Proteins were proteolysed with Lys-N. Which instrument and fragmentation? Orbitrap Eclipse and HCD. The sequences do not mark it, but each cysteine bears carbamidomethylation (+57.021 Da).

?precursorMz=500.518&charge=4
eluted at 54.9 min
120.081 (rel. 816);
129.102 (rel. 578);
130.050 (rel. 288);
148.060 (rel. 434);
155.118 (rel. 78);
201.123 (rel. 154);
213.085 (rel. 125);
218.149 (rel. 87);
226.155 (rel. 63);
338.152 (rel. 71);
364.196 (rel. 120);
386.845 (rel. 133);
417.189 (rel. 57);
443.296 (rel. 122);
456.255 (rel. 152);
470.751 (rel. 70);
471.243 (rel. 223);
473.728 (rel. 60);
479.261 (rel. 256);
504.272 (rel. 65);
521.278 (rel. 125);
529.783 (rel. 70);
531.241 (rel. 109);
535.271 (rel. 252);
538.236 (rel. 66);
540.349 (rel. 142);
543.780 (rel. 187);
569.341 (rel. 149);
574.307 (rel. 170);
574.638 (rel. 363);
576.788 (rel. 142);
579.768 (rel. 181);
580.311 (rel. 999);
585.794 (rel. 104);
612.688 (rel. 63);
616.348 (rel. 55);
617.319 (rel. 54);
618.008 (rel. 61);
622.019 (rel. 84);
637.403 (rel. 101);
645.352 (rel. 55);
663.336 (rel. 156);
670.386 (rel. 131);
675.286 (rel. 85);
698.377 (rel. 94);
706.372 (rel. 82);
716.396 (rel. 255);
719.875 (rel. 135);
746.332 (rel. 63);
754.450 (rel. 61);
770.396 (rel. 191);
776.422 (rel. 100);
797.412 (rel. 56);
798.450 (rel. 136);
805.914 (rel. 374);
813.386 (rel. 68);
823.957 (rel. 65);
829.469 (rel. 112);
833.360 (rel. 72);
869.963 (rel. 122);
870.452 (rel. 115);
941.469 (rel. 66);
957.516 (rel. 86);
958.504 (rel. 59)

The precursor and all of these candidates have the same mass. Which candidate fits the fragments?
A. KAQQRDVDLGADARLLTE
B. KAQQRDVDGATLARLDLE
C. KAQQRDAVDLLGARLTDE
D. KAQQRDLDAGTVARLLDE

Answer: B, KAQQRDVDGATLARLDLE. The number of matched b and y ions is 6 for A, 14 for B, 4 for C and 8 for D.

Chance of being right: 99%
Peak labels:
130.050	y1-H2O
148.060	y1
364.196	b6++
456.255	b4
471.243	b8++
504.272	b14+++
521.278	y10-NH3++
535.271	b10++
576.788	b11-H2O++
580.311	b16+++
585.794	b11++
618.008	b17+++
645.352	y5
698.377	y6-H2O
716.396	y6
829.469	y7
869.963	b16++
941.469	b8